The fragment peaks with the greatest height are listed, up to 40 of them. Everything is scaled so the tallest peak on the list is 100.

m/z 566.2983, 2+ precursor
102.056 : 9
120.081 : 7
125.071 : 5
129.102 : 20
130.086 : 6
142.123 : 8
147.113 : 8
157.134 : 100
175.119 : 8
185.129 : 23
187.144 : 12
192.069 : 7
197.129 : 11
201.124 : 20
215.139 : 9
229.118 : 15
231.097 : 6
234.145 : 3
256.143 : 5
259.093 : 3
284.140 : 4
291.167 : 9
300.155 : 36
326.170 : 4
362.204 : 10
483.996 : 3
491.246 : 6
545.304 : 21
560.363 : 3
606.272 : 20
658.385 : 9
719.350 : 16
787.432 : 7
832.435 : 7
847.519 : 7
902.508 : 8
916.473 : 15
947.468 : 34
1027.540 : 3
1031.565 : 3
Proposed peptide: AIDLIDEAGSK
Estimated confidence: moderate, 70%
Alternatives: AIDLLDEAGSK [very low, 25%]
Mass alone cannot separate the I and L versions.
Observed mass: 1130.582 Da
Fragment assignments, assuming the first: {"157.134": "a2", "300.155": "b3", "947.468": "y9", "185.129": "b2", "129.102": "y1-H2O", "201.124": "int. ID-CO", "606.272": "y6", "719.350": "y7", "229.118": "int. ID", "362.204": "y4", "291.167": "y3", "102.056": "E immonium", "147.113": "y1", "832.435": "y8", "491.246": "y5", "130.086": "y1-NH3", "234.145": "y2"}

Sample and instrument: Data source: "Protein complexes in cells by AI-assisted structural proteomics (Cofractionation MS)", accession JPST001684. Sample: Bacillus subtilis subsp. subtilis str. 168. B. subtilis 168 cells crosslinked in cell with DSSO or untreated, lysed, native size-exclusion co-fractionation, trypsin digestion, C18 cleanup; label-free LC-MS/MS on Q Exactive HF with Ultimate 3000, 90 min gradient; MaxQuant peak lists. Peptides were generated by digestion with trypsin.